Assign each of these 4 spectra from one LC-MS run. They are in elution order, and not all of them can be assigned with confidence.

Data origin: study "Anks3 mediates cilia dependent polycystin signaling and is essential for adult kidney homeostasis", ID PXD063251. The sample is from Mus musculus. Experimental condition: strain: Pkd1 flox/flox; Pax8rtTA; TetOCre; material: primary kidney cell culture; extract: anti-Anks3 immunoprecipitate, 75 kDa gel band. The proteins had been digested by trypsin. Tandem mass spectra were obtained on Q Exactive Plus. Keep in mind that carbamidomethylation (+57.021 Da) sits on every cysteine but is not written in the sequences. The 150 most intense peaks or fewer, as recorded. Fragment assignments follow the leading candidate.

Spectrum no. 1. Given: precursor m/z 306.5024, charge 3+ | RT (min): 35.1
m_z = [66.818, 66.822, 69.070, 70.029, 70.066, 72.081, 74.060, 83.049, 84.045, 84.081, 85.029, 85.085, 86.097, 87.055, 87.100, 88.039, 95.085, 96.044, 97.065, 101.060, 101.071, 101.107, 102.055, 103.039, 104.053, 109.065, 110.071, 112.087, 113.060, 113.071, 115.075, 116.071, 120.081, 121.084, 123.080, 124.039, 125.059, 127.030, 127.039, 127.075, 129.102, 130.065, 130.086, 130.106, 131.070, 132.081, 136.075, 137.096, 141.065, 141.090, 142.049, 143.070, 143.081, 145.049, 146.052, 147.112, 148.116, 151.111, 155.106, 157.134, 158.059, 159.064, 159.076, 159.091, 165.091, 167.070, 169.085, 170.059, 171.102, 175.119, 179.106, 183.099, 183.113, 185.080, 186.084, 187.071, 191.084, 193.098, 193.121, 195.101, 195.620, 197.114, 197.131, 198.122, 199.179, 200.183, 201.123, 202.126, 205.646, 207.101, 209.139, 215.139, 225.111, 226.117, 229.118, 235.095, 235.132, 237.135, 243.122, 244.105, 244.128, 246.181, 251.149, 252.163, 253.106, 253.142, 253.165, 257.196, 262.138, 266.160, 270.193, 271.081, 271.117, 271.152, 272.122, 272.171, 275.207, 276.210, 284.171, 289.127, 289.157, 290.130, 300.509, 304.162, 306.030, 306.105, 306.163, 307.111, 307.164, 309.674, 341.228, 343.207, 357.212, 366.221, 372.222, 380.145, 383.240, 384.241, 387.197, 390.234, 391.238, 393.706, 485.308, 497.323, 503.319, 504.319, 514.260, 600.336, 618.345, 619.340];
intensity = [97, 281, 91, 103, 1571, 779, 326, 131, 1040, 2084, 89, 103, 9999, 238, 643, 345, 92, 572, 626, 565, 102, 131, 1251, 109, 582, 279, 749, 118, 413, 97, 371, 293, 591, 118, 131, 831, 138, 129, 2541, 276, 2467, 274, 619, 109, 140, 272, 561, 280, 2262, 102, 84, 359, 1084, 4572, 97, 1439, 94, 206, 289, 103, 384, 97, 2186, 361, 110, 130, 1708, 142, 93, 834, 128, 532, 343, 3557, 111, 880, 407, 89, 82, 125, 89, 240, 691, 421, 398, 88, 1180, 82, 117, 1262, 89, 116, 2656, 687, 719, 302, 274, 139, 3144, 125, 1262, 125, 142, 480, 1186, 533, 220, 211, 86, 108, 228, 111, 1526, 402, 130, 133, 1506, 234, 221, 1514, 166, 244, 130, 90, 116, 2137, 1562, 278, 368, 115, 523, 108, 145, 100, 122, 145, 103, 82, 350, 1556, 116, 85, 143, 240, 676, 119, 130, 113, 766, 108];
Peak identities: y1 (147.112) | y1^2 (74.060) | y2 (275.207) | y3 (390.234) | y3^2 (195.620) | y4 (503.319) | y4^2 (252.163) | y5 (618.345) | y5^2 (309.674) | y6^2 (366.221) | b2 (187.071) | y1-H2O (129.102) | y1-NH3 (130.086) | y2-H2O (257.196) | y3-H2O (372.222) | y4-H2O (485.308) | y5-H2O (600.336) | y6-H2O^2 (357.212) | a2 (159.076) | immonium E-H2O (84.045) | immonium K-NH3 (84.081) | immonium L/I (86.097) | immonium D (88.039) | immonium K (101.107) | immonium E (102.055) | immonium K-NH3 iso1 (85.085) | immonium L/I iso1 (87.100) | y1-H2O iso1 (130.106) | y1 iso1 (148.116) | y2 iso1 (276.210) | y3 iso1 (391.238) | y4 iso1 (504.319)
Proposed peptide: GELDLN(+0.98)KK (prob. 90%)
PTMs: deamidation on N6
Share of listed intensity explained: 33%
Protein's organism: Mus musculus

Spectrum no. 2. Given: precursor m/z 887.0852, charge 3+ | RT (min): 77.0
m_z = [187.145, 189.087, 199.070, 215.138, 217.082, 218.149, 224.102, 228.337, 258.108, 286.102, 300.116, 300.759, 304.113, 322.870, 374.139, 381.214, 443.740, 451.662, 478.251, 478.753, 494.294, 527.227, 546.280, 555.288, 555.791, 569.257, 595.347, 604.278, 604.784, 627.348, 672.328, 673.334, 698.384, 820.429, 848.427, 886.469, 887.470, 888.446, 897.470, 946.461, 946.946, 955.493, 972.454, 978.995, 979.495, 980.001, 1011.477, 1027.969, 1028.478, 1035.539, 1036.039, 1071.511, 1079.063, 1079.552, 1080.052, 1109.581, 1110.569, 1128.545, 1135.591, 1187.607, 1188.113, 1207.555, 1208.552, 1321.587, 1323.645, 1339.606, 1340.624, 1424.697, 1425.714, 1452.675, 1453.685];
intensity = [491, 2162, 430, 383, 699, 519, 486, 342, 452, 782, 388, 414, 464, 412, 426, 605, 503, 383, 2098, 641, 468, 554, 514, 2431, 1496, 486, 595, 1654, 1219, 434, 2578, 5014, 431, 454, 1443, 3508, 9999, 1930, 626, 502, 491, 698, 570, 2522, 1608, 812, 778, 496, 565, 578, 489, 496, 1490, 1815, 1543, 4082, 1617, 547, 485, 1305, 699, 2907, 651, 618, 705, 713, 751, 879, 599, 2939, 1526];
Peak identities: y2 (218.149) | y3 (381.214) | y4 (494.294) | y5 (595.347) | y8^2 (443.740) | y11 (1207.555) | y11^2 (604.278) | y18^2 (946.461) | y19^2 (1027.969) | b2 (189.087) | b9 (1011.477) | b13 (1339.606) | b14 (1452.675) | y9-H3PO4 (955.493) | y9-H3PO4^2 (478.251) | y11-H3PO4 (1109.581) | y11-H3PO4^2 (555.288) | y18-H3PO4^2 (897.470) | y19-H3PO4^2 (978.995) | y20-H3PO4^2 (1035.539) | y21-H3PO4^2 (1079.063) | b3-H2O (258.108) | b13-H2O (1321.587) | a14 (1424.697) | TI-CO internal (187.145) | SE-H2O internal (199.070) | TI internal (215.138) | SE internal (217.082) | SSE-H2O internal (286.102) | SSE internal (304.113) | y9-H3PO4^2 iso1 (478.753) | y11-H3PO4^2 iso1 (555.791) | y11^2 iso1 (604.784) | y19-H3PO4^2 iso1 (979.495) | y19-H3PO4^2 iso2 (980.001) | y19^2 iso1 (1028.478) | y20-H3PO4^2 iso1 (1036.039) | y11 iso1 (1208.552) | b14 iso1 (1453.685)
Proposed peptide: TSSESIYSRPGSSIPGS(+79.97)PGHTIYAK (prob. 90%)
PTMs: phosphorylation on S17
Share of listed intensity explained: 51%
Protein's organism: Mus musculus

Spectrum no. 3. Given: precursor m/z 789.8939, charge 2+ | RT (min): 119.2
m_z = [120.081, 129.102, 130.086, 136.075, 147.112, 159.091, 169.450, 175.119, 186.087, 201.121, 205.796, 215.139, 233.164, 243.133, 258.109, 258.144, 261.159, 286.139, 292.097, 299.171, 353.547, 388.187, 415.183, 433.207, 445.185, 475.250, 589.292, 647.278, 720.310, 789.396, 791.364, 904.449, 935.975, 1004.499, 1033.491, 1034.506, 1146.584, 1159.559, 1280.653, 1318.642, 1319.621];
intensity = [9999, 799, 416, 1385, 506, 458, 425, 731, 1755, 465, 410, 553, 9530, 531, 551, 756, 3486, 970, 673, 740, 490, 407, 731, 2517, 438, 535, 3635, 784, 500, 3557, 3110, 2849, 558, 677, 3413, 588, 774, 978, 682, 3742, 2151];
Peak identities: y1 (147.112) | y4 (475.250) | y5 (589.292) | y7 (904.449) | y8 (1033.491) | y9 (1146.584) | b2 (261.159) | b4 (433.207) | y1-H2O (129.102) | y1-NH3 (130.086) | y2-H2O (258.144) | a2 (233.164) | IE-CO internal (215.139) | IE internal (243.133) | LGD internal (286.139) | GDIE internal (415.183) | W(+15.99)NQ internal (445.185) | immonium F (120.081) | immonium W (159.091)
Proposed peptide: FLGDIEIW(+15.99)NQAEK (prob. 75%) / anything else (prob. 25%)

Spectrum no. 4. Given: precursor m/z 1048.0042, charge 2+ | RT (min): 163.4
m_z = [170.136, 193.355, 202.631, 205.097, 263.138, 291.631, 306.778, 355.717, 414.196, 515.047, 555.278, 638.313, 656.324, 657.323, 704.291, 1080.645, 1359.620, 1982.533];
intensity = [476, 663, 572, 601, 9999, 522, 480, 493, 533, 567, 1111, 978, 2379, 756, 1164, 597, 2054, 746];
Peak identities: y2 (263.138) | b6 (555.278) | b7 (656.324) | b13 (1359.620) | b7-H2O (638.313) | FG internal (205.097) | TPSQ internal (414.196) | PSQEFD internal (704.291) | b7 iso1 (657.323)
Proposed peptide: SPADALTPSQEFDVFGAVPF (prob. 60%) / anything else (prob. 40%)